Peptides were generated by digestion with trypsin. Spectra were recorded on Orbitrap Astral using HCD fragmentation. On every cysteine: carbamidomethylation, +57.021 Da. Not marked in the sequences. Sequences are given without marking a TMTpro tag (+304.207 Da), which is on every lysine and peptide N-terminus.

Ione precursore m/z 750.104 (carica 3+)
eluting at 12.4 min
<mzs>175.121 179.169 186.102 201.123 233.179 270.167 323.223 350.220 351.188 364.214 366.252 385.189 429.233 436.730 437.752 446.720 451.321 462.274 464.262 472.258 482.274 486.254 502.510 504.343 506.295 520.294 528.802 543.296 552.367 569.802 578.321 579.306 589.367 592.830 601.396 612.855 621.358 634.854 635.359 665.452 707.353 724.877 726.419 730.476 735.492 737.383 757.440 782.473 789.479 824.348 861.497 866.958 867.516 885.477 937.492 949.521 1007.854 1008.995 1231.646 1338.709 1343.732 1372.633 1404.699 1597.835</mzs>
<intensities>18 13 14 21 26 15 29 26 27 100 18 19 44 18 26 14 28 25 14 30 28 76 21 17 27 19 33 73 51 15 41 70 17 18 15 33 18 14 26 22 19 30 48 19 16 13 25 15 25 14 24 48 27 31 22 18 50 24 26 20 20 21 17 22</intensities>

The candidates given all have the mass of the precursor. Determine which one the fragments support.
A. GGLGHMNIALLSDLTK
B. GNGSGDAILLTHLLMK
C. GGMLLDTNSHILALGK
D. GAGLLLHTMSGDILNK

A

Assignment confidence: 99%
Annotation: b_6^2+ 429.233, y_1 451.321, b_7^2+ 486.254, a_3 504.343, y_2 552.367, b_9-17^2+ 569.802, b_9^2+ 578.321, b_4 589.367, b_10^2+ 634.854, y_3 665.452, b_5 726.419, y_5 867.516